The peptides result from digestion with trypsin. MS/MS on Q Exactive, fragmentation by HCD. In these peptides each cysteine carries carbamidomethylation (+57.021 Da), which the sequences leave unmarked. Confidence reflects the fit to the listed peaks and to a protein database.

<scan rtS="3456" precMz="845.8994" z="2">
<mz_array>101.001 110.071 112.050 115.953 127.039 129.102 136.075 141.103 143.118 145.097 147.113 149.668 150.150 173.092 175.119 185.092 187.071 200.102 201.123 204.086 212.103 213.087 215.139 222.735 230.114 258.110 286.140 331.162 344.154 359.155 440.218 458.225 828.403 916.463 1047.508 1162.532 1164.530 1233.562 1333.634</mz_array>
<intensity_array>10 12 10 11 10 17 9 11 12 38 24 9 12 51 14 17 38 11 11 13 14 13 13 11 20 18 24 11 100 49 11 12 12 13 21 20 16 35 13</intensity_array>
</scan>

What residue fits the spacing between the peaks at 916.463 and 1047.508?
The gap amounts to 131.045; the matching residue is methionine (M) at residue mass 131.040.

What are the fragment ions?
147.113 y1 +K; 916.463 y8; 1047.508 y9 +M; 1162.532 y10 +D; 1233.562 y11 +A; 173.092 b2 +TA; 230.114 b3 +G; 359.155 b4 +E; 458.225 b5 +V; 129.102 y1-H2O; 212.103 b3-H2O; 440.218 b5-H2O; 145.097 a2; 331.162 a4; 187.071 internal GE; 200.102 internal QA; 258.110 internal EQ; 286.140 internal GEV

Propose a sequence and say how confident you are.
1) TAGEVADMNEQAEVVK (confident, 99%)

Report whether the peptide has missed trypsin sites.
None were missed.

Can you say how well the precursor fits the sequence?
A theoretical m/z of 845.9013 puts the error at -2.2 ppm.

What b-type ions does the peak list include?
b2, b3, b4 and b5.

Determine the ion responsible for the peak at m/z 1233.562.
The ion observed at m/z 1233.562 is y11. It represents the last 11 residues (ADMNEQAEVVK), charge 1+.